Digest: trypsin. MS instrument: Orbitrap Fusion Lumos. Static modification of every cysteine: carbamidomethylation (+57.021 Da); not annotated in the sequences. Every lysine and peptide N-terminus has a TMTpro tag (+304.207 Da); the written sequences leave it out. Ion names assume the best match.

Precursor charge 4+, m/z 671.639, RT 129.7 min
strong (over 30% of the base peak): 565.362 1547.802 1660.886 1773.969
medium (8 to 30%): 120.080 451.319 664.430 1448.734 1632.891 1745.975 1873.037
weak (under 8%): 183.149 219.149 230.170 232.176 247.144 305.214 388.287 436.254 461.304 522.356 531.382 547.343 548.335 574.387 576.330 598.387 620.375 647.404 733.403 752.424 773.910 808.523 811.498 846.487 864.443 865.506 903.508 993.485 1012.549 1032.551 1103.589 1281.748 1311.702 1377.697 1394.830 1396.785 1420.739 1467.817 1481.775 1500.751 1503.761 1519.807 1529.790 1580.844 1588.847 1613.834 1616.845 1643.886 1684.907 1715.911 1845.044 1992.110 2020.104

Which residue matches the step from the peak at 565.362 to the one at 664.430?
The residue mass of valine (V) is 99.068, which matches the gap of 99.068.

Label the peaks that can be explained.
451.32 y1 +K | 565.36 y2 +N | 664.43 y3 +V | 811.50 y4 +F | 436.25 b1 +M | 620.38 b3 +LA | 864.44 b5 +ED | 993.49 b6 +E | 1377.70 b9 +LRD | 1448.73 b10 +A | 1547.80 b11 +V | 1660.89 b12 +L | 1773.97 b13 +L | 1873.04 b14 +V | 2020.10 b15 +F | 548.34 y2-NH3 | 647.40 y3-NH3 | 1529.79 b11-H2O | 1420.74 a10 | 1519.81 a11 | 1632.89 a12 | 1745.98 a13 | 1845.04 a14 | 1992.11 a15 | 219.15 int(VF-CO) | 247.14 int(VF) | 120.08 immonium F | 305.21 whole tag

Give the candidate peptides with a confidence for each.
- MLAEDELRDAVLLVFVNK, 99%

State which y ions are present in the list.
y1, y2, y3 and y4.

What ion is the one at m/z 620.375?
You are looking at b3 at m/z 620.375, which corresponds to the first 3 residues (MLA), charge 1+.

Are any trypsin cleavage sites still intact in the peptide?
The missed-cleavage count is 1, with no cut after R8.